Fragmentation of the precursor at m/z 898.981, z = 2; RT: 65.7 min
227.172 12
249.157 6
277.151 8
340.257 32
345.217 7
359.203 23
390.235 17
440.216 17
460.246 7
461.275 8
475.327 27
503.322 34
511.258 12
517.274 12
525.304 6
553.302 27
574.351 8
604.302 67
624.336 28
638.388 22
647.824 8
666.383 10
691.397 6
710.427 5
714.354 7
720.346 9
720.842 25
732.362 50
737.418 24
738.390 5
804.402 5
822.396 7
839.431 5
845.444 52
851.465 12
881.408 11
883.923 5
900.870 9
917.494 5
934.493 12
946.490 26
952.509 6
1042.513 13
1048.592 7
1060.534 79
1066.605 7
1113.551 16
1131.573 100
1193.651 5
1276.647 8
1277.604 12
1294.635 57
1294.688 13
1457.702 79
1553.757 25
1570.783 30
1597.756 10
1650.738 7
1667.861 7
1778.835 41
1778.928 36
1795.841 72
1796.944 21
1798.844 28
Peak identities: 359.20 (y3 +PSR), 460.25 (y4 +T), 517.27 (y5 +G), 604.30 (y6 +S), 732.36 (y7 +Q), 845.44 (y8 +L), 946.49 (y9 +T), 1060.53 (y10 +N), 1131.57 (y11 +A), 1294.64 (y12 +Y), 647.82 (y12^2), 1457.70 (y13 +Y), 1570.78 (y14 +I), 227.17 (b2 +LL), 340.26 (b3 +I), 503.32 (b4 +Y), 666.38 (b5 +Y), 737.42 (b6 +A), 851.47 (b7 +N), 952.51 (b8 +T), 1193.65 (b10 +LQ), 714.35 (y7-H2O), 1042.51 (y10-H2O), 1113.55 (y11-H2O), 1277.60 (y12-NH3), 720.35 (y13-H2O^2), 720.84 (y13-NH3^2), 1553.76 (y14-NH3), 934.49 (b8-H2O), 475.33 (a4), 638.39 (a5), 1796.94 (precursor), 249.16 (int. IY-CO), 277.15 (int. IY), 390.24 (int. LIY), 440.22 (int. IYY), 553.30 (int. LIYY)
Plausible peptides:
1. LLIYYANTLQSGTPSR	0.99
Mods: none
Monoisotopic mass: 1795.9468 Da
Intensity explained: 73%
Cleavages seen: 12 of 15
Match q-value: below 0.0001
Protein: Ig-like domain-containing protein (A0A8C1S442)

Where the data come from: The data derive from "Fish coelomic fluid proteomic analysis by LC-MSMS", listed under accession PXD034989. The digest was prepared with trypsin. Tandem mass spectra were obtained on timsTOF Pro.